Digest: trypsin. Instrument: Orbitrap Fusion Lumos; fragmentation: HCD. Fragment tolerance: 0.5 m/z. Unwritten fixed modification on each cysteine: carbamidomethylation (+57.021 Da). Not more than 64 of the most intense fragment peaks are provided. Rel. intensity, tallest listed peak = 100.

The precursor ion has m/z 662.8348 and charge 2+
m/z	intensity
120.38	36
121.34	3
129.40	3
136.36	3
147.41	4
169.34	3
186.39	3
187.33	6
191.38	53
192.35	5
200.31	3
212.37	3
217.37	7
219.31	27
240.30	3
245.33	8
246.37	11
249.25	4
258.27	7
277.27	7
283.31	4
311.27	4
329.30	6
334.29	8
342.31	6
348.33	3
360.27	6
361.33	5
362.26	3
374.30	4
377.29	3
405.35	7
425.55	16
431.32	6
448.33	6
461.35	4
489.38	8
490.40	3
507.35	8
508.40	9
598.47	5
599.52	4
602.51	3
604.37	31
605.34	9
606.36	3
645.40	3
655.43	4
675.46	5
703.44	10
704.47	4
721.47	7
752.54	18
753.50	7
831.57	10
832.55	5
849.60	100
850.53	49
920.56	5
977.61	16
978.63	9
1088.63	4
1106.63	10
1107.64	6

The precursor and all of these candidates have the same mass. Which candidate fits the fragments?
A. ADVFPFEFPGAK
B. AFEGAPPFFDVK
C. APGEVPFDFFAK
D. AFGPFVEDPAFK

AFEGAPPFFDVK, labeled B.

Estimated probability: 0.99
Matched peaks: {"immonium F": 120.38, "a2": 191.38, "b2": 219.31, "y2": 246.37, "b3": 348.33, "y3": 361.33, "a4": 377.29, "b4": 405.35, "y7^2": 425.55, "a5": 448.33, "y9^2": 489.38, "y4": 508.40, "y5": 655.43, "y6": 752.54, "y6 iso1": 753.50, "y7-H2O": 831.57, "y7": 849.60, "y7 iso1": 850.53, "y8": 920.56, "y9": 977.61, "y9 iso1": 978.63, "y10-H2O": 1088.63, "y10": 1106.63, "y10 iso1": 1107.64}